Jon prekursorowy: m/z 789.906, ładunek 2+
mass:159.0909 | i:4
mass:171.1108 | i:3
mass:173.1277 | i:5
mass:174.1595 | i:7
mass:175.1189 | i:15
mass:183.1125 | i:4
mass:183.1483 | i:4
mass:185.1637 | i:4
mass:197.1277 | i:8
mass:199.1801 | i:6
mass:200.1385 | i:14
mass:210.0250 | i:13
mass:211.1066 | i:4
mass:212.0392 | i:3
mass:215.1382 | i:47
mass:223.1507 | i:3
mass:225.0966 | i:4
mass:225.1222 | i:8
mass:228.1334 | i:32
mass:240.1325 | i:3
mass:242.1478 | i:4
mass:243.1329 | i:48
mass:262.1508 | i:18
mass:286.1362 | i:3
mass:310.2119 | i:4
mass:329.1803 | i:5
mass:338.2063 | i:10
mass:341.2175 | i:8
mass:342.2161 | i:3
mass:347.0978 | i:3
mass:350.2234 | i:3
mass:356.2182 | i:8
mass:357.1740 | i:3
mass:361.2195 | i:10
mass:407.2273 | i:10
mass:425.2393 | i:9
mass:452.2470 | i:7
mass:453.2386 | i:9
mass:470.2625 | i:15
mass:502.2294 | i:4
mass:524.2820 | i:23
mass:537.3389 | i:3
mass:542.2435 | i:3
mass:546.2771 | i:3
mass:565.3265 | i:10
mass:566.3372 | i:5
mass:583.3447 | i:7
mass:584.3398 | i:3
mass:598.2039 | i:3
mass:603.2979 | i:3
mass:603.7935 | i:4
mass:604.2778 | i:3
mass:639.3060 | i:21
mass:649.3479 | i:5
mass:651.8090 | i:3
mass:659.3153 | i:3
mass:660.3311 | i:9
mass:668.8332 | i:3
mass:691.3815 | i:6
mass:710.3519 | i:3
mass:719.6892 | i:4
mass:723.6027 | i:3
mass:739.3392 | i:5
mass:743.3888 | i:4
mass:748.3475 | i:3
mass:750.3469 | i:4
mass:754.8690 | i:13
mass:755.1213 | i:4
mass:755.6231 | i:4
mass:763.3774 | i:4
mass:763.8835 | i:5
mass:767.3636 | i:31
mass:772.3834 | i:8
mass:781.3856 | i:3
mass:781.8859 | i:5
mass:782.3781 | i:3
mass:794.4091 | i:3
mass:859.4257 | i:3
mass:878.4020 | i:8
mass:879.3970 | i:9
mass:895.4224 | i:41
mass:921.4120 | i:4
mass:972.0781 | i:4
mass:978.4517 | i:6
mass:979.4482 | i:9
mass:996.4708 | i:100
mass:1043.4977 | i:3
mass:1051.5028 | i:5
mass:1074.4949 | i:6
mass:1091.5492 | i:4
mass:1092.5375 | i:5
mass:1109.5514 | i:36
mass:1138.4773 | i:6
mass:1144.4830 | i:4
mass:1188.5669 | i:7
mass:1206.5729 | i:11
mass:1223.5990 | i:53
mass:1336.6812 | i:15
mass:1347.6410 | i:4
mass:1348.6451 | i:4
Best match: ELLNLTQQDYVSR (prob. 0.99)
Modified residues: none | Theoretical neutral mass: 1577.8049 Da | Bonds covered: 11 of 12 | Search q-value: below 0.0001 | Residues the ladder does not order: E1-L2
Fragment matches:
175.12: y1
262.15: y2
361.22: y3
524.28: y4
639.31: y5
767.36: y6
895.42: y7
996.47: y8
1109.55: y9
1223.60: y10
1336.68: y11
243.13: b2
356.22: b3
470.26: b4
583.34: b5
750.35: y6-NH3
878.40: y7-NH3
978.45: y8-H2O
979.45: y8-NH3
1091.55: y9-H2O
1092.54: y9-NH3
546.28: y9-H2O^2+
1206.57: y10-NH3
603.30: y10-H2O^2+
603.79: y10-NH3^2+
660.33: y11-NH3^2+
225.12: b2-H2O
338.21: b3-H2O
452.25: b4-H2O
453.24: b4-NH3
565.33: b5-H2O
215.14: a2
781.39: prec-NH3^2+
200.14: internal LN-CO
228.13: internal LN
329.18: internal NLT
341.22: internal LLN
781.89: prec-NH3^2+ isotope

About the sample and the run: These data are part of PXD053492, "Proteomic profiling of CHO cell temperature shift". Organism(s): Cricetulus griseus. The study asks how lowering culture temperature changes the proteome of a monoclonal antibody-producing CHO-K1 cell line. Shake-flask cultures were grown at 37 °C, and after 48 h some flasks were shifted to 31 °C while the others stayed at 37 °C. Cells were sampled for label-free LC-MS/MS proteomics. The sample: strain: CHO-K1 (monoclonal antibody producing); material: cells; medium: SFM-II; treatment: temperature shift to 31 °C. The proteins were cleaved with trypsin. Fragmentation: HCD; instrument: Orbitrap Eclipse.